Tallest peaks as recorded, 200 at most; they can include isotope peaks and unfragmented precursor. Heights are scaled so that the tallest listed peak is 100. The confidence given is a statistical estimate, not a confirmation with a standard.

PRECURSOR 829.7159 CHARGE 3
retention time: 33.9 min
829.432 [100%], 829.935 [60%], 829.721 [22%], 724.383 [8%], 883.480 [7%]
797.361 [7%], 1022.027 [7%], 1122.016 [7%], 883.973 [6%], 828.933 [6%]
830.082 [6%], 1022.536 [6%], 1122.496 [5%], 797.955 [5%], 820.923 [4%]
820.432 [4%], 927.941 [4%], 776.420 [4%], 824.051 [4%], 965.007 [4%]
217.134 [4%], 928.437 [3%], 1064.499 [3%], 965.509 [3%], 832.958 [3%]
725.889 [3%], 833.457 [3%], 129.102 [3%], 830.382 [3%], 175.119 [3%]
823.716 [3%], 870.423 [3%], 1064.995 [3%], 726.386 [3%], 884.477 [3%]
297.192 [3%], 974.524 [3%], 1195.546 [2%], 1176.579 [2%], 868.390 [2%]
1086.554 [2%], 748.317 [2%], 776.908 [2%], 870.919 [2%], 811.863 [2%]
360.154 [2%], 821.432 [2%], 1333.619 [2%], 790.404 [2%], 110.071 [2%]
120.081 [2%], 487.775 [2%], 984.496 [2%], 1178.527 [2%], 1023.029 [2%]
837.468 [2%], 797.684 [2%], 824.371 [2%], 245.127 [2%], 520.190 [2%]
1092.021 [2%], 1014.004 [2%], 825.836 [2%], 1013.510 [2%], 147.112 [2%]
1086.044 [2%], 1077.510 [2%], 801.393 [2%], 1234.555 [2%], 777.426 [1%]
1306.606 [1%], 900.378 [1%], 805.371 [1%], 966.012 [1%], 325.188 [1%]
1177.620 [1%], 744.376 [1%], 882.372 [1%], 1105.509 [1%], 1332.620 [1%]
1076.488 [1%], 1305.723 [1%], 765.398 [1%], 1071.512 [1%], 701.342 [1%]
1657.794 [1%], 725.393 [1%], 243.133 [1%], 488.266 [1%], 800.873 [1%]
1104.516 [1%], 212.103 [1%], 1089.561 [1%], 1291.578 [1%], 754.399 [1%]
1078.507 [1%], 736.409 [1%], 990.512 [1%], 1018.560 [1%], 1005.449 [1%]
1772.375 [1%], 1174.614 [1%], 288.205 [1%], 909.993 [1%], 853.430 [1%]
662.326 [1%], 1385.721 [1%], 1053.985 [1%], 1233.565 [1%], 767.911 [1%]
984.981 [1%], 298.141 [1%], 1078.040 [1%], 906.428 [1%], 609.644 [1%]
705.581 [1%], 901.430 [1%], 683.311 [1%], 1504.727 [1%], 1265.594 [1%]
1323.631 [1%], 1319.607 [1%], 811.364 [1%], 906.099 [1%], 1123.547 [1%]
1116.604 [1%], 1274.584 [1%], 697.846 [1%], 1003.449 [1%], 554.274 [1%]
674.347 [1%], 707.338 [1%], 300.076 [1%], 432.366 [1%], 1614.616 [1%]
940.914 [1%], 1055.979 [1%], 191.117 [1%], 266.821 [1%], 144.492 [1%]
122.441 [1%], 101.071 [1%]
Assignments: 101.07 = imm Q, 110.07 = imm H, 120.08 = imm F, 175.12 = y1, 217.13 = a2, 245.13 = b2, 360.15 = b3, 487.78 = y8(2+), 520.19 = b4, 554.27 = y4, 662.33 = y11(2+), 697.85 = y12(2+), 724.38 = y6, 725.39 = y6+i, 748.32 = b13-H2O(2+), 790.40 = y14(2+), 797.36 = y20(3+), 820.43 = y7-NH3, 821.43 = y7-NH3+i, 823.72 = precursor-H2O(3+), 824.05 = precursor-H2O(3+)+i, 825.84 = b14(2+), 837.47 = y7, 870.42 = y15(2+), 870.92 = y15(2+)+i, 882.37 = b15(2+), 927.94 = y16(2+), 928.44 = y16(2+)+i, 974.52 = y8, 984.50 = y17(2+), 1055.98 = y18-NH3(2+), 1064.50 = y18(2+), 1065.00 = y18(2+)+i, 1089.56 = y9, 1122.02 = y19(2+), 1176.58 = y10, 1195.55 = y20(2+), 1306.61 = y11-NH3, 1323.63 = y11
Top candidate: PFDC[Carbamidomethyl]IDC[Carbamidomethyl]GKAFSDHIGLNQHR, confident, 99%
Theoretical neutral mass: 2486.1219 Da
Error: +1.6 ppm
Backbone bonds with an ion: 16 of 20

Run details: The sample: run type: standard. Acquired with HCD fragmentation. The peptides are synthetic standards.